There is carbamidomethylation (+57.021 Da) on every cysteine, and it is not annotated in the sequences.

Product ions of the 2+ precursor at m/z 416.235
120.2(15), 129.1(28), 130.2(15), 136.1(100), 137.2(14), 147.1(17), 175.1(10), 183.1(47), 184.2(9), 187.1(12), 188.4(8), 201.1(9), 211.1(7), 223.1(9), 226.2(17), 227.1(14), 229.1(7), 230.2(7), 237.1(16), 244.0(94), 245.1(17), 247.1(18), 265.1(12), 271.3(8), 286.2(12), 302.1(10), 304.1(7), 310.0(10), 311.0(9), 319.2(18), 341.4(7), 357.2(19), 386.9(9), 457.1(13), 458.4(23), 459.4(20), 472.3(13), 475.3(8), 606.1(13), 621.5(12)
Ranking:
- [-17.0265]-QVYTLPK, 99%
Formula: C40H62N8O11; Explained intensity: 54%; Bond coverage: 5 of 6; Organism: Methylorubrum extorquens; Order not fixed by the main ion series: Q1-V2
Fragment matches:
y1-H2O 129.1
imm. Y 136.1
y1 147.1
a2 183.1
b2 211.1
y2-H2O 226.2
y2 244.0
y3 or b3-NH3 357.2
b4-H2O 457.1
y4 458.4
b4 475.3
y5 621.5

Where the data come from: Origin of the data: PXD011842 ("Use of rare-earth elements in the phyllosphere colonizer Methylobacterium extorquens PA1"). The sample derives from Methylorubrum extorquens PA1. Digestion of the proteins employed trypsin. The spectra come from Orbitrap Fusion, and fragmentation was by HCD. Fragments were measured at unit resolution, so match them within 0.5 m/z.